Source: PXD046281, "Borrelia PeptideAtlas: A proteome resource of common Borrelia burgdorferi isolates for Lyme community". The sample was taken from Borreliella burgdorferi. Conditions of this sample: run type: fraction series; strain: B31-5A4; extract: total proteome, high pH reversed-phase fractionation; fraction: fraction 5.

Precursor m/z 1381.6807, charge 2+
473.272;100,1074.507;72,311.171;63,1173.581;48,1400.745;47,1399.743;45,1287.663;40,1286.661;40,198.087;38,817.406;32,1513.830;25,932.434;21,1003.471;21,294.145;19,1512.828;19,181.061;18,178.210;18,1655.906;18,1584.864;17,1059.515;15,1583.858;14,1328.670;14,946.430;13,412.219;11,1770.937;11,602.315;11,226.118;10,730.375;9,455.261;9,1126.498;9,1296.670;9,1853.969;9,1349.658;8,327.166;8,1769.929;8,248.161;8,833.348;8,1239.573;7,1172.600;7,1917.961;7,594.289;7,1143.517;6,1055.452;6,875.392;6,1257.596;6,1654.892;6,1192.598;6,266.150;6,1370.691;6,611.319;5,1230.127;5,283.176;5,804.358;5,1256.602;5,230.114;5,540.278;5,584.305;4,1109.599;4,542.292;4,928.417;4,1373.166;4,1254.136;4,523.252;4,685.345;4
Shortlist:
#1 (+42.01)-NM(+15.99)ITGAAQM(+15.99)DAAILLVAADSGAEPQTK as its M+1 isotope	0.90
Modified residues: acetylation on the N-terminus, oxidation on M2 and oxidation on M9
Formula: C115H193N31O43S2
Theoretical neutral mass: 2760.3310 Da
Matched intensity: 63%
Stretches of unproven order: N1-M9, G21-A22, P24-Q25, T26-K27
Peak annotations:
248.161  y2
473.272  y4
602.315  y5
730.375  y7
817.406  y8
932.434  y9
1003.471  y10
1074.507  y11
1173.581  y12
1286.661  y13
1399.743  y14
1512.828  y15
1583.858  y16
1654.892  y17
1769.929  y18
455.261  y4-H2O
584.305  y5-H2O
928.417  b9-CH4SO
226.118  internal PQ
230.114  internal QT
327.166  internal PQT
1287.663  y13 M+1
1400.745  y14 M+1
1513.830  y15 M+1
1584.864  y16 M+1
1655.906  y17 M+1
1770.937  y18 M+1